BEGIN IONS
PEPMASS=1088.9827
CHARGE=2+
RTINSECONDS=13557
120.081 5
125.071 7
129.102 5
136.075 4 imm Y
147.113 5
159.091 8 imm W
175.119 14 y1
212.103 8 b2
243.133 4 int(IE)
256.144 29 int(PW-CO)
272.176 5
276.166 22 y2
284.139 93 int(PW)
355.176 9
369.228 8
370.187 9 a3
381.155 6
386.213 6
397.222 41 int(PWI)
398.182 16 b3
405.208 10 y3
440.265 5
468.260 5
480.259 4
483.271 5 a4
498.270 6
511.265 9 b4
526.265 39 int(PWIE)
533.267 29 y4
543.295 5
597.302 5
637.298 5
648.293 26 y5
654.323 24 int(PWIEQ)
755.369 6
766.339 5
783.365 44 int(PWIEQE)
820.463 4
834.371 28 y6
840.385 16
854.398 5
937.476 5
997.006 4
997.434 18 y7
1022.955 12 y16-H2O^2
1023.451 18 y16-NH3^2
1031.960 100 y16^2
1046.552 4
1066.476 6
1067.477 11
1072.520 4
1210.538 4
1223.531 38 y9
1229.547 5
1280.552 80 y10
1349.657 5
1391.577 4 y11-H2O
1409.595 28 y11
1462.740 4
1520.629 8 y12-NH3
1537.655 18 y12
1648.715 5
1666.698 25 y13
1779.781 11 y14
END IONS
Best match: (+43.01)-APWIEQEGPEYWDQETR
Conf.: firm
Alternative assignments: none found
PTMs: carbamylation on the N-terminus | Theoretical neutral mass: 2175.9498 Da | Error: +0.5 ppm | Cleavages seen: 15 of 16 | Source protein: HLA class I histocompatibility antigen, A alpha chain (HLA-A, P04439) | Location: 73-89 | Organism: Homo sapiens | Observed mass: 2175.951 Da

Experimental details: This one is from Homo sapiens. Experimental condition: material: cell line; strain: 59M. Protease used: trypsin. The fragmentation method was HCD.